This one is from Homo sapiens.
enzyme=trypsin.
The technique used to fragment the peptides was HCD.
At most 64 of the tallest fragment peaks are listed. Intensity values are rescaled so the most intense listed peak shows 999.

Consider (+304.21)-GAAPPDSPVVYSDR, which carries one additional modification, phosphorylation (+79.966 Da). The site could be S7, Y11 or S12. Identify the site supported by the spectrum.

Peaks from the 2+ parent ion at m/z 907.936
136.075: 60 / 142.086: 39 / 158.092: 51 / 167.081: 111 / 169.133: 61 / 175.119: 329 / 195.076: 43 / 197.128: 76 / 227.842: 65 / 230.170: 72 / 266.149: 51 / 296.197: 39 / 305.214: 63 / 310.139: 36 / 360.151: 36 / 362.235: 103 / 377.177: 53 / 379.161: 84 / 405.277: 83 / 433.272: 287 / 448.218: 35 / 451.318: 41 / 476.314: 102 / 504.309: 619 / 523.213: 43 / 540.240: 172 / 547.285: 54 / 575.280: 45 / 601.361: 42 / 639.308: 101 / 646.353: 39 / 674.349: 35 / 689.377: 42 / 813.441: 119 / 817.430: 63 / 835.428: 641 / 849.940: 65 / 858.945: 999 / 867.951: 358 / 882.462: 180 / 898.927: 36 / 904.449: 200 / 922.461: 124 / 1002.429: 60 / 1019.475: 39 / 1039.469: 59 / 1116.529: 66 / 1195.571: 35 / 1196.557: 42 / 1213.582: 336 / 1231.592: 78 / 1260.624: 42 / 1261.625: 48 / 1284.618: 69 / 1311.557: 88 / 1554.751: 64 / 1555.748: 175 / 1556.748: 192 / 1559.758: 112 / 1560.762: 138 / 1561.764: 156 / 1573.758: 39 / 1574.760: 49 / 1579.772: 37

Supporting ion data: y4 at 540.240, y5 at 639.308 and y7 at 835.428. Fit: S7, not Y11. Supporting ion data: y4 at 540.240, y5 at 639.308 and y7 at 835.428. Fit: S7, not S12. The site is S7, and the peptide is written (+304.21)-GAAPPDS(+79.97)PVVYSDR.

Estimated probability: 99%
Fragment assignments: immonium Y (136.075), y1-17 (158.092), internal PV-28 (169.133), y1 (175.119), internal PV (197.128), internal APP (266.149), internal PVV (296.197), cleaved tag (305.214), internal PPD (310.139), y3-17 (360.151), b1 (362.235), y3 (377.177), a2 (405.277), b2 (433.272), a3 (476.314), b3 (504.309), y4-17 (523.213), y4 (540.240), b4 (601.361), y5 (639.308), b6 (813.441), y7 (835.428), prec-98^2 (858.945), b7-98 (882.462), prec-18^2 (898.927), y8-98 (904.449), y8 (1002.429), y9-98 (1019.475), y10-98 (1116.529), y11-98 (1213.582), y12-98 (1284.618), y11 (1311.557)